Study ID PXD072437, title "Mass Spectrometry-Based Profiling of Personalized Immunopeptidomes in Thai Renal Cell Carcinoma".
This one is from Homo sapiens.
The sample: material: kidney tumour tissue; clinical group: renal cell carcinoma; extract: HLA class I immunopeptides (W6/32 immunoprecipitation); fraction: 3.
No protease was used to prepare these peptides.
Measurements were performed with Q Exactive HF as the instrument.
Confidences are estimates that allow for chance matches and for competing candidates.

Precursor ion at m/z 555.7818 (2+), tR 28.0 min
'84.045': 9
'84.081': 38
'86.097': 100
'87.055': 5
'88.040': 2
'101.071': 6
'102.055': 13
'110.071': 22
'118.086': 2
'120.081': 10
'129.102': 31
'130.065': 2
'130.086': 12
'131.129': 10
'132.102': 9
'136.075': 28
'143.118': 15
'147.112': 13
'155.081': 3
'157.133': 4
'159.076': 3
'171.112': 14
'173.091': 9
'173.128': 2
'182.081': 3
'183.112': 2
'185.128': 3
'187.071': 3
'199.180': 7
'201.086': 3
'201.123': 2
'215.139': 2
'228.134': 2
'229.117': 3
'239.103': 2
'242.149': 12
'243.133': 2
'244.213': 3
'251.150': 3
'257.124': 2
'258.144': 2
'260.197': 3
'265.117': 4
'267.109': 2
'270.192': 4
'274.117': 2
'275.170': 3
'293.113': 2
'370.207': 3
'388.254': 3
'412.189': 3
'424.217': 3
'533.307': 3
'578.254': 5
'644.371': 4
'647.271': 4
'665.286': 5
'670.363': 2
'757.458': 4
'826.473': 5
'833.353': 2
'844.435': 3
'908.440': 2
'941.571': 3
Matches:
  (pyro)-QSLEHSWIK (98%)
Modified residues: cyclisation to pyroglutamate on the N-terminus; Molecular formula: C51H75N13O15; Monoisotopic mass: 1109.5506 Da; Mass error: -1.4 ppm; Explained intensity: 54%; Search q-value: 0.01; Protein: Death-associated protein kinase 3 (DAPK3, O43293); Position in protein: 268-276; Precursor neutral mass: 1109.549 Da; Stretches of unproven order: Q1-E4
Explained peaks:
m/z 84.045: a(1)
m/z 84.081: immonium K-NH3
m/z 86.097: immonium L/I
m/z 101.071: immonium Q
m/z 102.055: immonium E
m/z 110.071: immonium H
m/z 129.102: y(1)-H2O
m/z 130.086: y(1)-NH3
m/z 147.112: y(1)
m/z 260.197: y(2)
m/z 533.307: y(4)
m/z 578.254: b(5)
m/z 647.271: b(6)-H2O
m/z 665.286: b(6)
m/z 670.363: y(5)
m/z 833.353: b(7)-H2O